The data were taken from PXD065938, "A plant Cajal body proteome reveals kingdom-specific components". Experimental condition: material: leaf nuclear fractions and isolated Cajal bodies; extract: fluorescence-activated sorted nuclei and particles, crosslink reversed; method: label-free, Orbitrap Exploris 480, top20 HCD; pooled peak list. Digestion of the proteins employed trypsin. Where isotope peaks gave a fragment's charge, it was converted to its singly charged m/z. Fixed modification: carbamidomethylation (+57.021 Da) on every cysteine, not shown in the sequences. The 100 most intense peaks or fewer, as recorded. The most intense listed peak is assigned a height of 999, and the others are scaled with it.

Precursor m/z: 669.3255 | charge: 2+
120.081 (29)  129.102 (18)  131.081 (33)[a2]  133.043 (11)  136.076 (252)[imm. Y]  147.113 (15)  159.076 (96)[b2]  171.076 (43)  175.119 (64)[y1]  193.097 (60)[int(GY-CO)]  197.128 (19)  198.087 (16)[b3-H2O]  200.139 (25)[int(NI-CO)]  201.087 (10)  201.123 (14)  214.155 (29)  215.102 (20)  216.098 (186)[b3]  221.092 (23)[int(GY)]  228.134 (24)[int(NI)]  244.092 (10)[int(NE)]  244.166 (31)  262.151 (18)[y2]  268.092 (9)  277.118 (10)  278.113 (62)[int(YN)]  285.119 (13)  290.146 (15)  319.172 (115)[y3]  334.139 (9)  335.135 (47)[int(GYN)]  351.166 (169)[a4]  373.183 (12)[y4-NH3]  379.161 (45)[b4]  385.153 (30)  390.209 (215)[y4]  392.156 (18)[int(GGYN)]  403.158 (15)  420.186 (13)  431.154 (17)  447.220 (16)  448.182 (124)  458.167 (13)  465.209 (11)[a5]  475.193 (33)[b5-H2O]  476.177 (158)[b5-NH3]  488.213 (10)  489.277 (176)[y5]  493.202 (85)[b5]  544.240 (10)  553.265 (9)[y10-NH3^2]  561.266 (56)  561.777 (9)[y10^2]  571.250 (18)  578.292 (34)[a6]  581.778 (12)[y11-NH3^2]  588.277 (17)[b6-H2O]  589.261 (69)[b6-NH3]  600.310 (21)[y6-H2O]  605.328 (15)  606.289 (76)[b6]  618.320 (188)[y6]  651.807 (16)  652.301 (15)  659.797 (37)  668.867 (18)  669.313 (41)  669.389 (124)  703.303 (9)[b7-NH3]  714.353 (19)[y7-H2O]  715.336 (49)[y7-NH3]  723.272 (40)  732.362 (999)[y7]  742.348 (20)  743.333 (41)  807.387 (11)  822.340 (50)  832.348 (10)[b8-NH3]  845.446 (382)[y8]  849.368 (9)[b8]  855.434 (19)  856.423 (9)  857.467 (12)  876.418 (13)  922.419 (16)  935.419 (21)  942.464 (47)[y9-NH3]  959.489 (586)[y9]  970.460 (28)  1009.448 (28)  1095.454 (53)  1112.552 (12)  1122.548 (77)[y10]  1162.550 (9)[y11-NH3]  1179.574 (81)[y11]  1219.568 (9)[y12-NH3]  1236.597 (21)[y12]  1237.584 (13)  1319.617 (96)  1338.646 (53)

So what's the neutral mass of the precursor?
It comes to 1336.636 Da, via (m/z − 1.00728) × 2.

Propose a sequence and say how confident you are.
TGGYNINEVAGSR
Reliability: 0.99
Alternatives: none

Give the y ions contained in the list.
y1, y2, y3, y4, y5, y6, y7, y8, y9, y10, y11 and y12.

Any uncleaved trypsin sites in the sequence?
It has none.